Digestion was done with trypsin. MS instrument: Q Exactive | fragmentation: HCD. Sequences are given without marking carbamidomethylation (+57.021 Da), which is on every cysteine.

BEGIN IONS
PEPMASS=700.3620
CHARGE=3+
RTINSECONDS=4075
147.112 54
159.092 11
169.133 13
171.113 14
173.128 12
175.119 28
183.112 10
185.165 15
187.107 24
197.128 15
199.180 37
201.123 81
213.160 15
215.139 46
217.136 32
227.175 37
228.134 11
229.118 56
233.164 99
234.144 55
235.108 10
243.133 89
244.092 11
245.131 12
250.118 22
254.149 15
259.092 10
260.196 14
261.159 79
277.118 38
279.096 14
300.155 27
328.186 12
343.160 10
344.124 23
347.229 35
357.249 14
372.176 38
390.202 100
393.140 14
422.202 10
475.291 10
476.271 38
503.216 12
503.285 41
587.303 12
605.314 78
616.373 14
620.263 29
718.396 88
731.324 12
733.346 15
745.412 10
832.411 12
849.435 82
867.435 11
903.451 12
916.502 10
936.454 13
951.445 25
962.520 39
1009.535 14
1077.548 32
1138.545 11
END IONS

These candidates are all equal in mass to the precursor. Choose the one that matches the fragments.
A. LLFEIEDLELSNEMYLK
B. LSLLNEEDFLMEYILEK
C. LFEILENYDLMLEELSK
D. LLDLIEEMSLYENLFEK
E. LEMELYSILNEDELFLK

Answer C: LFEILENYDLMLEELSK.

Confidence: 99%
Peak assignments: 147.112 [y1] | 173.128 [LS-CO internal] | 183.112 [LS-H2O internal] | 199.180 [IL-CO internal] | 201.123 [LS internal] | 215.139 [EI-CO internal] | 217.136 [LM-CO internal] | 227.175 [IL internal] | 229.118 [DL internal] | 233.164 [a2] | 234.144 [y2] | 243.133 [EI internal] | 244.092 [EN internal] | 245.131 [LM internal] | 259.092 [EE internal] | 261.159 [b2] | 277.118 [FE internal] | 279.096 [YD internal] | 347.229 [y3] | 372.176 [LEE internal] | 390.202 [b3] | 393.140 [NYD internal] | 475.291 [a4] | 476.271 [y4] | 503.216 [MLEE internal] | 503.285 [b4] | 587.303 [y5-H2O] | 605.314 [y5] | 616.373 [b5] | 718.396 [y6] | 733.346 [y12-H2O^2] | 745.412 [b6] | 832.411 [y7-NH3] | 849.435 [y7] | 962.520 [y8] | 1077.548 [y9]